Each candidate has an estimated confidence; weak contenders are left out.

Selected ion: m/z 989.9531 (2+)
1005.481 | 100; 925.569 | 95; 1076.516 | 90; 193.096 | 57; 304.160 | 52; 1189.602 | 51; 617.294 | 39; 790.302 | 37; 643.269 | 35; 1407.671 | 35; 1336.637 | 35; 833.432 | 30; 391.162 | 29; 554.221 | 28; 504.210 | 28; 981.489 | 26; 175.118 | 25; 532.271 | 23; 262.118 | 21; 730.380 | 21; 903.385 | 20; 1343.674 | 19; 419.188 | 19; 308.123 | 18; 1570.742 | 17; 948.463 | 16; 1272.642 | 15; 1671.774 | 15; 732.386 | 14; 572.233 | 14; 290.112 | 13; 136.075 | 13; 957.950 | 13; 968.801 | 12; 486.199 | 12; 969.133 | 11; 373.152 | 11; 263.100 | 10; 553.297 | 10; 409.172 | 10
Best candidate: [+57.0215]-YSTYAM[+15.9949]LAGDTSILDER
Estimated probability: 0.75
Runners-up: none in contention
Measured neutral mass: 1977.892 Da
Matched peaks: {"y1": 175.12, "y2": 304.16, "y3": 419.19, "y4": 532.27, "y6": 732.39, "y7": 833.43, "y8": 948.46, "y9": 1005.48, "y10": 1076.52, "y11": 1189.60, "y12": 1336.64, "y13": 1407.67, "y14": 1570.74, "y15": 1671.77, "b2": 308.12, "b3": 409.17, "b4": 572.23, "b5": 643.27, "b6": 790.30, "b7": 903.39, "y12-CH4SO": 1272.64, "y13-CH4SO": 1343.67, "b2-H2O": 290.11, "b3-H2O": 391.16, "b4-H2O": 554.22, "a1": 193.10, "precursor-CH4SO^2+": 957.95, "Imm-Y": 136.08}

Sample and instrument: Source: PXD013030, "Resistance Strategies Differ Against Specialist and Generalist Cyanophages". Experimental condition: organism: Synechococcus; treatment: cyanophage infection. The digest was prepared with trypsin. The spectra come from Q Exactive, and fragmentation was by HCD.